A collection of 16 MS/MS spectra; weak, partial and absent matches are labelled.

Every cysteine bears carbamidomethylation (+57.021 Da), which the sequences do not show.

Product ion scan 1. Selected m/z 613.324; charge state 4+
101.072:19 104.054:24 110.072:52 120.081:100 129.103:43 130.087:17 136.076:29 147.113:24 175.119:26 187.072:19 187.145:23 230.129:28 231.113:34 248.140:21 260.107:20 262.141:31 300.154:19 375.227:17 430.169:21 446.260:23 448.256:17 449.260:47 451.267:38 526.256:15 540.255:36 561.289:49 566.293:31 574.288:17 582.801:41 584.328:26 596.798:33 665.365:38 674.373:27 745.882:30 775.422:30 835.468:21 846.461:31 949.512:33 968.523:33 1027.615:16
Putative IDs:
* FSVHKNDNHIIQGIATLDALDK as its M+1 isotope - 98%
Protein: Nucleolar protein 56 (NCU06943, Q7S0H3)
Residues: 168-189
What each peak is: F immonium at 120.08, H immonium at 110.07, y5+ at 561.29, y1-H2O+ at 129.10, b9++ at 540.26, b10++ at 596.80, y2+ at 262.14, y8+ at 846.46, y7+ at 775.42, b13++ at 745.88, y6+ at 674.37, y1+ at 147.11, y4+ at 446.26, internal LDA at 300.15, Q immonium at 101.07, internal DA at 187.07, y1-NH3+ at 130.09, y3+ at 375.23

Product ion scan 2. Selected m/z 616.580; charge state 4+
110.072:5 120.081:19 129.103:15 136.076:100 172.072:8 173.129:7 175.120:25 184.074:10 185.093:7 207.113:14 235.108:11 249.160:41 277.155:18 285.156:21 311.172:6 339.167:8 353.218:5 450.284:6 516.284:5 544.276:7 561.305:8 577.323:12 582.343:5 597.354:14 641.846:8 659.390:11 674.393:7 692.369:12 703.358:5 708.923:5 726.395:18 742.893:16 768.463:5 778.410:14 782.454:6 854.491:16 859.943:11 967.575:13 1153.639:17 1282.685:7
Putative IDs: no reliable match

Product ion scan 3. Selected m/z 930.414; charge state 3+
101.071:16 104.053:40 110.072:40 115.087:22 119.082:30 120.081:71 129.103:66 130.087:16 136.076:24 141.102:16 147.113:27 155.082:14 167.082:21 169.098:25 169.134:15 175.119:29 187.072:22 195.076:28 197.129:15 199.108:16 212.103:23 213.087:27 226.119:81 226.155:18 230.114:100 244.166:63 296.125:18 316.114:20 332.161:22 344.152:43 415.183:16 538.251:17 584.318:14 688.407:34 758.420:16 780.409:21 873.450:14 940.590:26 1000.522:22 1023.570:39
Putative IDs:
* TQNPESPPLDDMAS[+79.9663]AMPTHPAYLPK as its M+1 isotope - 50%
* TQNPES[+79.9663]PPLDDMASAMPTHPAYLPK as its M+1 isotope - 40%
The doubt is over which residue is modified.
Protein: Uncharacterized protein (NCU01297, Q1K7W7)
Residues: 112-136
What each peak is (best match): b2+ at 230.11, y1-H2O+ at 129.10, y2+ at 244.17, b3+ at 344.15, M immonium at 104.05, H immonium at 110.07, y9+ at 1023.57, y6+ at 688.41, b2-NH3+ at 213.09, y1+ at 147.11, internal PA at 169.10, Y immonium at 136.08, b2-H2O+ at 212.10, internal PAY at 332.16, y2-H2O+ at 226.16, internal PPLDD at 538.25, internal PT at 199.11, internal PA-CO at 141.10, y1-NH3+ at 130.09, Q immonium at 101.07

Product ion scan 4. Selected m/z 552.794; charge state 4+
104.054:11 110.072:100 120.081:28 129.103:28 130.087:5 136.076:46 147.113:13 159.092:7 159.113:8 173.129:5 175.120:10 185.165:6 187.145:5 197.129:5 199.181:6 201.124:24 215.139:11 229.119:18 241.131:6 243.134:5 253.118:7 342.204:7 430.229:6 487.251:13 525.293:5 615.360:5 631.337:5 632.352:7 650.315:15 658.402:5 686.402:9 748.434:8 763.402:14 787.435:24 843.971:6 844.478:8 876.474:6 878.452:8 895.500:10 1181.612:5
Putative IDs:
* TRPIFAHTARPPVELMHYA as its M+1 isotope - 80%
What each peak is: H immonium at 110.07, Y immonium at 136.08, F immonium at 120.08, internal VE-CO at 201.12, b14++ at 787.44, internal VE at 229.12, internal EL-CO at 215.14, M immonium at 104.05, b6+ at 686.40, b15++ M+1 at 844.48, internal VEL at 342.20, y2+ at 253.12, b2-NH3+ at 241.13, b15++ at 843.97, a6+ at 658.40, b14+++ at 525.29, internal EL at 243.13, internal PV at 197.13, b5+ at 615.36

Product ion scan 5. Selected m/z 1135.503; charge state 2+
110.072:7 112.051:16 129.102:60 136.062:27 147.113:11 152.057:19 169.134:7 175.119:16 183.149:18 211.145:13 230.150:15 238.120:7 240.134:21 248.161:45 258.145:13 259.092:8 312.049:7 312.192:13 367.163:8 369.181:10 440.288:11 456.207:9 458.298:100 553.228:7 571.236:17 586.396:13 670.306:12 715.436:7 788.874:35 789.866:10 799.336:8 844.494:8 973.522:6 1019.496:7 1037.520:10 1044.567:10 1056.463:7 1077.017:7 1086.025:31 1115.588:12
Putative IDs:
* KEES[+79.9663]DVEEQAAEEEKPITK as its M+1 isotope - 55%
* KEES[+79.9663]DVEEQ[+0.9840]AAEEEKPITK - 35%
Either deamidation, or the instrument picked a heavier isotope.
Protein: PARP-type domain-containing protein (NCU16448, V5IRQ8)
Residues: 184-202
What each peak is (best match): y4+ at 458.30, y1-H2O+ at 129.10, y2+ at 248.16, p-H3PO4++ at 1086.03, b2-H2O+ at 240.13, internal PI-CO at 183.15, b5-H3PO4+ at 571.24, a2+ at 230.15, internal PIT at 312.19, y5+ at 586.40, internal PI at 211.15, b2+ at 258.15, b6-H3PO4+ at 670.31, y10+ at 1115.59, y4-H2O+ at 440.29, y1+ at 147.11, b3-H2O+ at 369.18, y9+ at 1044.57, b4-H3PO4+ at 456.21, internal EE at 259.09, y6+ at 715.44, y8+ at 973.52

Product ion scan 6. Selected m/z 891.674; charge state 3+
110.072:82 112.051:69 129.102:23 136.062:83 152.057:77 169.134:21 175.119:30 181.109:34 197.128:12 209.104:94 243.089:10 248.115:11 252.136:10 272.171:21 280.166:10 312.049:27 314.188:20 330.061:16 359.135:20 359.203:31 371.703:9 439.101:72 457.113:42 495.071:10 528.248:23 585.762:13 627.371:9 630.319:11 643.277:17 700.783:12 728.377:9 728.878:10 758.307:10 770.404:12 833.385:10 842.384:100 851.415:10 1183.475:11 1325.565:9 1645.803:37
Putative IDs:
* HATADFTEADDDDDES[+79.9663]DDARQPR as its M+1 isotope - 90%
Protein: Integral membrane channel protein (NCU08283, Q7S8B0)
Residues: 44-66
What each peak is: b2+ at 209.10, H immonium at 110.07, a2+ at 181.11, y1+ at 175.12, y9-H3PO4++ at 528.25, y2+ at 272.17, y5++ at 314.19, b6+ at 643.28, y10-H3PO4++ at 585.76, y12-H3PO4++ at 700.78, y21-H3PO4++ at 1183.48, y13-H3PO4++ at 758.31, y6++ at 371.70, y5+ at 627.37

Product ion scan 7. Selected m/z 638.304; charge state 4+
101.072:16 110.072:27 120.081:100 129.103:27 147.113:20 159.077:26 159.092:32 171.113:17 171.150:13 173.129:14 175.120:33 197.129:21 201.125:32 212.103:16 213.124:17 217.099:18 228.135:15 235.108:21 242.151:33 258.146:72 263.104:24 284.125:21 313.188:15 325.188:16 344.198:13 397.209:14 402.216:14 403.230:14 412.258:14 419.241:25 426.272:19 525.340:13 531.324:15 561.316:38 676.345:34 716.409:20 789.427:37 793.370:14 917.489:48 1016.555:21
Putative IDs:
* FDLGALM[+15.9949]SLHGESGSDEAGQKVER as its M+1 isotope - 90%
Protein: Small ribosomal subunit protein eS1 (rps1, Q871N9)
Residues: 223-246
What each peak is: F immonium at 120.08, y1+ at 175.12, internal LGA at 242.15, H immonium at 110.07, b2+ at 263.10, a2+ at 235.11, y6+ at 716.41, Q immonium at 101.07, y4+ at 531.32, y15++ at 793.37, y3+ at 403.23

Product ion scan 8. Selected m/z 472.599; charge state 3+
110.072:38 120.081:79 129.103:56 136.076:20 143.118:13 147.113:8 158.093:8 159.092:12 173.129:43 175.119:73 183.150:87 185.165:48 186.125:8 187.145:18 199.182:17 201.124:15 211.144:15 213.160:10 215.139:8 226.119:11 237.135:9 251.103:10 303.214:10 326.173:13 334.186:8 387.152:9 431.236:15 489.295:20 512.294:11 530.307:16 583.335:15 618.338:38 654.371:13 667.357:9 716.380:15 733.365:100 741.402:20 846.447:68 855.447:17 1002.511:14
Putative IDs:
* VISIFNSAATHVR as its M+1 isotope - 99%
Protein: Peroxin 8 (pex8, Q7RY73)
Residues: 69-81
What each peak is: F immonium at 120.08, y1+ at 175.12, a2+ at 185.17, H immonium at 110.07, y7+ at 741.40, y8+ at 855.45, y5+ at 583.34, y9+ at 1002.51, y6+ at 654.37, y4+ at 512.29, b2+ at 213.16, y1-NH3+ at 158.09

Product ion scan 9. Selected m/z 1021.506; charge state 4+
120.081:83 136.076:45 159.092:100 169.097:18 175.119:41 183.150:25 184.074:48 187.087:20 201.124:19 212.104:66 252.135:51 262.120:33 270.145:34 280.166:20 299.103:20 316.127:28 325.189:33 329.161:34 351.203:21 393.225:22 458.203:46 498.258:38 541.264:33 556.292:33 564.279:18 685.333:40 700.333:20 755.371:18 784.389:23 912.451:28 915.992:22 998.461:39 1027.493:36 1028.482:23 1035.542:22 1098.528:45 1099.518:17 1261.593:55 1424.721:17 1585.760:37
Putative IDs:
* AAWEPTVENPIIFNLPATVEMATPNIYADQVEYFAR as its M+2 isotope - 65%
* AAWEPTVENPIIFN[+0.9840]LPATVEMATPNIYADQVEYFAR as its M+1 isotope - 20%
Either deamidation, or the instrument picked a heavier isotope.
Protein: 2-isopropylmalate synthase (leu-4, Q7SFM2)
Residues: 202-237
What each peak is (best match): W immonium at 159.09, F immonium at 120.08, internal NP at 212.10, y10+ at 1261.59, internal PAT-H2O at 252.14, b4+ at 458.20, Y immonium at 136.08, y9+ at 1098.53, y1+ at 175.12, y5+ at 685.33, b9+ at 998.46, internal PATVE at 498.26, y13+ at 1585.76, y8+ at 1027.49, b3+ at 329.16, internal PAT at 270.15, internal NPI at 325.19, internal PTVEN at 541.26, internal FN at 262.12, y4+ at 556.29, internal WE at 316.13, y7+ at 912.45, y6+ at 784.39, y3+ at 393.23, internal TV at 201.12, b7+ at 755.37, internal PA at 169.10

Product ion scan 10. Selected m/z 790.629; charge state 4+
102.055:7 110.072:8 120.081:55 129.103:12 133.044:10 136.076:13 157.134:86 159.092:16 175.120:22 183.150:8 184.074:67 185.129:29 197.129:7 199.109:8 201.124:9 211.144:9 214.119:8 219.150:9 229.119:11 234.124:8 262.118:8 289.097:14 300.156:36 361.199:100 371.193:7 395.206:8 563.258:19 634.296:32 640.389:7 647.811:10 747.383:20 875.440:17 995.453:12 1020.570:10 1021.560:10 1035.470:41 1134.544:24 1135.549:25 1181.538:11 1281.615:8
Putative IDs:
* AIDAPVFHVNADDVEAVNFVCQLASDWR as its M+1 isotope - 60%
* AIDAPVFHVN[+0.9840]ADDVEAVNFVCQLASDWR - 15%
* AIDAPVFHVNADDVEAVN[+0.9840]FVCQLASDWR - 10%
Either deamidation, or the instrument picked a heavier isotope.
Protein: 2-oxoglutarate dehydrogenase, mitochondrial (tca-7, Q7SC30)
Residues: 633-660
What each peak is (best match): y2+ at 361.20, a2+ at 157.13, F immonium at 120.08, y8+ at 1035.47, b3+ at 300.16, y5+ at 634.30, b2+ at 185.13, y9+ M+1 at 1135.55, y9+ at 1134.54, y1+ at 175.12, y6+ at 747.38, y4+ at 563.26, y7+ at 875.44, W immonium at 159.09, internal CQ at 289.10, internal ID at 229.12, C(cam) immonium at 133.04, internal ID-CO at 201.12, internal NF at 262.12, internal NF-CO at 234.12, y10+ at 1281.62, internal VN at 214.12, H immonium at 110.07, b4+ at 371.19, internal PV at 197.13, E immonium at 102.06

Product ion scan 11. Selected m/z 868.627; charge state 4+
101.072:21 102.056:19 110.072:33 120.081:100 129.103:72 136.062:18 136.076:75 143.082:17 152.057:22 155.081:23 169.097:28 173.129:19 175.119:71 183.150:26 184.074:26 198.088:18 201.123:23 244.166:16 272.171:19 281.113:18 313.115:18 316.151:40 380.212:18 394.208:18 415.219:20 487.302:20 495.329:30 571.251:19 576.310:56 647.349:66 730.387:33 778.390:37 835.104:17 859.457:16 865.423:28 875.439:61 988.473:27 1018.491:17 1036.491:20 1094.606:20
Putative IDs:
* S[+79.9663]QDAFRHETSVTDS[+79.9663]PRPSFSGYQNELQAR as its M+1 isotope - 40%
What each peak is: F immonium at 120.08, Y immonium at 136.08, y1+ at 175.12, y15++ at 875.44, internal VTD at 316.15, y6+ at 730.39, H immonium at 110.07, Q immonium at 101.07, y4+ at 487.30, E immonium at 102.06, b10-H3PO4++ at 571.25, b3-H3PO4+ at 313.12, b2-H3PO4+ at 198.09

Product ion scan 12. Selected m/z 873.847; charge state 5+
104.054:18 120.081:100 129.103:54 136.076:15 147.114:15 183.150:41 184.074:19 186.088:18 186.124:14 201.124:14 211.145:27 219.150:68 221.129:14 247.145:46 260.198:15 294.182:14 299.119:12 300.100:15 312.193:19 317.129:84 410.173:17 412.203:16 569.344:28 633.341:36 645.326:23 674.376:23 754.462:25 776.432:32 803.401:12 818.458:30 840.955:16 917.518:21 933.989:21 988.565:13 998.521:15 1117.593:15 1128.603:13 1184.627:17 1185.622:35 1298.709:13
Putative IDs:
* QGMLPLTFADPADYDKISPEDKVDILCTELAVGKPITM[+15.9949]R as its M+1 isotope - 60%
What each peak is: F immonium at 120.08, b3+ at 317.13, y5+ at 633.34, y7+ at 818.46, y5-CH4SO+ at 569.34, y7-CH4SO+ at 754.46, internal PLTFAD at 645.33, internal PLT at 312.19, b2+ at 186.09, M immonium at 104.05, b4-H2O+ at 412.20, b3-NH3+ at 300.10, Y immonium at 136.08, internal PLT-H2O at 294.18, y9+ at 988.57, b3-H2O+ at 299.12

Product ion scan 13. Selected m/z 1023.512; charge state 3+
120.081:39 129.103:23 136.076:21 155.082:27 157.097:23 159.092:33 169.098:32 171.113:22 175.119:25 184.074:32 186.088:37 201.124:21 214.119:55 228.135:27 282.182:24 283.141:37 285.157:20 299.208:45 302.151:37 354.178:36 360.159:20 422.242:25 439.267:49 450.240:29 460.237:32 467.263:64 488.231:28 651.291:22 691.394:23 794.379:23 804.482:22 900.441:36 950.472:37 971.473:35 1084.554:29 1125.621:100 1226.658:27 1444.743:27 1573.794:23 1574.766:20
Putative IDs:
* VGGLGQMPGFWYTVESMTPSHLIQQFR as its M+2 isotope - 85%
Protein: alpha-1,3-glucan synthase (NCU08132, Q7S4J9)
Residues: 1579-1605
What each peak is: y9+ at 1125.62, b3+ at 214.12, F immonium at 120.08, internal PGF at 302.15, W immonium at 159.09, y3+ at 450.24, internal PGFW at 488.23, y10+ at 1226.66, internal GGL at 228.14, y12+ at 1444.74, y1+ at 175.12, a2+ at 129.10, y13+ at 1573.79, b2+ at 157.10, y5+ at 691.39, internal PGFWY at 651.29, y6+ at 804.48, Y immonium at 136.08, internal GGLG at 285.16

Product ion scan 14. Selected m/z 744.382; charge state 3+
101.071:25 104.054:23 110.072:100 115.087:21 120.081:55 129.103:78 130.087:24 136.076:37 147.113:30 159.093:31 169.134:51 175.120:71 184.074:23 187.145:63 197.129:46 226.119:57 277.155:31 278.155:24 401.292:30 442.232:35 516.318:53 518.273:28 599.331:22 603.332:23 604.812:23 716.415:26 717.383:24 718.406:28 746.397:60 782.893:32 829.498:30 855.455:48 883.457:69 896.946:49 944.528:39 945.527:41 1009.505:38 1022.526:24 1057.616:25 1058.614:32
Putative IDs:
* RNQTVFHPVEPQFAGMLMK as its M+1 isotope - 90%
Protein: Large ribosomal subunit protein uL30m (mrpl33, Q1K8Y7)
Residues: 31-49
What each peak is: H immonium at 110.07, y1-H2O+ at 129.10, b7+ at 883.46, b6+ at 746.40, F immonium at 120.08, b7++ at 442.23, y1+ at 147.11, a6+ at 718.41, Q immonium at 101.07, y1-NH3+ at 130.09, y9+ at 1022.53, y2+ at 278.16, b10++ at 604.81, M immonium at 104.05, b5+ at 599.33

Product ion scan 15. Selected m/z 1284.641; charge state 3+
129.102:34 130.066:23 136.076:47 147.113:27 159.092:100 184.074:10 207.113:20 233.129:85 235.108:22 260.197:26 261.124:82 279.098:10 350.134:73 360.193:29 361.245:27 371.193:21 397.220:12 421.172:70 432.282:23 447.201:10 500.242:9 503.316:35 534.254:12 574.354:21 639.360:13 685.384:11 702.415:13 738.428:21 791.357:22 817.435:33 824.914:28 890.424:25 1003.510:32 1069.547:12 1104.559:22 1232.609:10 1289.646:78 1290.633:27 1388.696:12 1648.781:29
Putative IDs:
* AYDAIEGAVGGKPIWVTETGWPYVGQTWDQAAATIK as its M+2 isotope - 99%
Protein: GPI-anchored cell wall beta-1,3-endoglucanase EglC (NCU09175, Q7S340)
Residues: 228-263
What each peak is: W immonium at 159.09, internal PY-CO at 233.13, internal PY at 261.12, y12+ at 1289.65, b3+ at 350.13, b4+ at 421.17, Y immonium at 136.08, y5+ at 503.32, y1-H2O+ at 129.10, y8+ at 817.44, y9+ at 1003.51, internal PYV at 360.19, y15++ at 824.91, y3+ at 361.25, y1+ at 147.11, y2+ at 260.20, b9+ at 890.42, y4+ at 432.28, b8+ at 791.36, y10+ at 1104.56, b2+ at 235.11, y6+ at 574.35, internal AIEG at 371.19, a2+ at 207.11, y7+ at 702.42, b5+ at 534.25, y13+ at 1388.70, internal PIW at 397.22, y7-NH3+ at 685.38, y11+ at 1232.61, internal WPY at 447.20, internal YD at 279.10

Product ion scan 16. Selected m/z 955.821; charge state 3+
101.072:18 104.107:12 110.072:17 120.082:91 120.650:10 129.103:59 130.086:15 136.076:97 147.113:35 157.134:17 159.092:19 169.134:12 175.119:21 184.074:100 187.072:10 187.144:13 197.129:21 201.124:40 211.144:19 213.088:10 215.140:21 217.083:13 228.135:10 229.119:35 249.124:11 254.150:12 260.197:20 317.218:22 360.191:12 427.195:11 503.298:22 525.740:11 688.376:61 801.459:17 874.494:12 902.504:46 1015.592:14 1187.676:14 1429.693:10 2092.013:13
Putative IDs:
* GFTDDLCYGTGITYLTALTIGGAWGLK as its M+1 isotope - 90%
Protein: Mitochondrial import inner membrane translocase subunit tim23 (tim23, U9W395)
Residues: 102-128
What each peak is: Y immonium at 136.08, F immonium at 120.08, y7+ at 688.38, y1-H2O+ at 129.10, y9+ at 902.50, internal DL-CO at 201.12, y1+ at 147.11, internal DL at 229.12, y4+ at 503.30, y3+ at 317.22, internal IT at 215.14, internal IT-H2O at 197.13, y2+ at 260.20, W immonium at 159.09, y8+ at 801.46, y1-NH3+ at 130.09, y10+ at 1015.59, y12+ at 1187.68, internal IT-CO at 187.14, internal TD at 217.08, internal FT at 249.12, internal IGG at 228.14

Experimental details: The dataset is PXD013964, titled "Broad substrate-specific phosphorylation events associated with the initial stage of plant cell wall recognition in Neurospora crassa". In terms of species, the sample is from Neurospora crassa. Digest: trypsin. Data acquired on Q Exactive.